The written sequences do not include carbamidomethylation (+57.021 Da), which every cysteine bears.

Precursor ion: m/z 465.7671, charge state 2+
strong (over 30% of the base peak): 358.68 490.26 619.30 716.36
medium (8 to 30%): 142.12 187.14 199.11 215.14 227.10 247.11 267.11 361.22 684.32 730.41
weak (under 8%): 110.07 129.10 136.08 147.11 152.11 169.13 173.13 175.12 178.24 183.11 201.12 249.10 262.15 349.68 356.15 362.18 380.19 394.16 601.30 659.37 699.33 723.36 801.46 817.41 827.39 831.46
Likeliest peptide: VTAAAIN[Deamidated]AAK - 65%; else something else - 35%
Ions assigned: 147.11 = y1, 659.37 = y7, 730.41 = y8, 831.46 = y9, 201.12 = b2, 129.10 = y1-H2O, 183.11 = b2-H2O, 173.13 = a2

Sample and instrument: Species sampled: Moorella thermoacetica ATCC 39073. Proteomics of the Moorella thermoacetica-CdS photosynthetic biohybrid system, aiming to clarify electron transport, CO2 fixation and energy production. Recorded for this sample: strain: ATCC 39073. The peptides come from proteins digested with trypsin. MS instrument: Orbitrap Fusion Lumos | fragmentation: HCD.